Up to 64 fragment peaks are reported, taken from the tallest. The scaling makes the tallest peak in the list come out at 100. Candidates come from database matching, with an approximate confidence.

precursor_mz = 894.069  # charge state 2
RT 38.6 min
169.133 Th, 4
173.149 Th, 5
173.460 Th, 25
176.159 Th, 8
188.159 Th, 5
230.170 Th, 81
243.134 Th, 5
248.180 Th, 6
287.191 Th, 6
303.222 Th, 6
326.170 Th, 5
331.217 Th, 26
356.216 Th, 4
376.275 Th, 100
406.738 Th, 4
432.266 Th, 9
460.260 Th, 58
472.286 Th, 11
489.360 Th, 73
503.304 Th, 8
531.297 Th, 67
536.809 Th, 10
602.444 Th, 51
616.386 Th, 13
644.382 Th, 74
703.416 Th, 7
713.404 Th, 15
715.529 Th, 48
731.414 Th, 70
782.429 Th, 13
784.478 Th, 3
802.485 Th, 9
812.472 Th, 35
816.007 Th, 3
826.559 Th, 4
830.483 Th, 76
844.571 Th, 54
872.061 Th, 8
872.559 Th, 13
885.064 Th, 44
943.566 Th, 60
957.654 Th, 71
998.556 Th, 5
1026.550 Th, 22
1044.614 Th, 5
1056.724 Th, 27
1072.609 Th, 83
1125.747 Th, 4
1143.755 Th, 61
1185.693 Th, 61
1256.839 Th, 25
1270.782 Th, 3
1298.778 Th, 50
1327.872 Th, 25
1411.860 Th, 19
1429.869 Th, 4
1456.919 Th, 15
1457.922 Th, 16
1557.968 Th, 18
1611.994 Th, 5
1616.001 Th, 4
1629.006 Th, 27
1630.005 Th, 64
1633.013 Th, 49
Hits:
- [TMT6plex]-TEALSVIELLLK[TMT6plex], probability 0.99
Theoretical neutral mass: 1786.1221 Da
Share of listed intensity explained: 82%
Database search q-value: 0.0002
From protein: Proteasome adapter and scaffold protein ECM29 (ECPAS, Q5VYK3)
Position in protein: 1785-1796
Measured neutral mass: 1786.123 Da
Fragment matches: [(376.275, "y1 +K[TMT6plex]"), (489.360, "y2 +L"), (602.444, "y3 +L"), (715.529, "y4 +L"), (844.571, "y5 +E"), (957.654, "y6 +I"), (1056.724, "y7 +V"), (1143.755, "y8 +S"), (1256.839, "y9 +L"), (1327.872, "y10 +A"), (1456.919, "y11 +E"), (331.217, "b1 +[TMT6plex]-T"), (460.260, "b2 +E"), (531.297, "b3 +A"), (644.382, "b4 +L"), (731.414, "b5 +S"), (830.483, "b6 +V"), (943.566, "b7 +I"), (1072.609, "b8 +E"), (1185.693, "b9 +L"), (1298.778, "b10 +L"), (1411.860, "b11 +L"), (826.559, "y5-H2O"), (1125.747, "y8-H2O"), (713.404, "b5-H2O"), (812.472, "b6-H2O"), (303.222, "a1"), (432.266, "a2"), (503.304, "a3"), (616.386, "a4"), (703.416, "a5"), (802.485, "a6"), (1044.614, "a8"), (1270.782, "a10"), (885.064, "p-H2O 2+"), (243.134, "IE internal"), (356.216, "IEL internal"), (230.170, "whole tag"), (1457.922, "y11 isotope")]

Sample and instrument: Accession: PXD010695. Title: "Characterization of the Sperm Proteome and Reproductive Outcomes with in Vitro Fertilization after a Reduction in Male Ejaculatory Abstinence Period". Sample from Homo sapiens. Sample details: material: sperm from semen; clinical group: normal. Proteins were cut into peptides with trypsin. Recorded with HCD fragmentation (instrument: Orbitrap Fusion).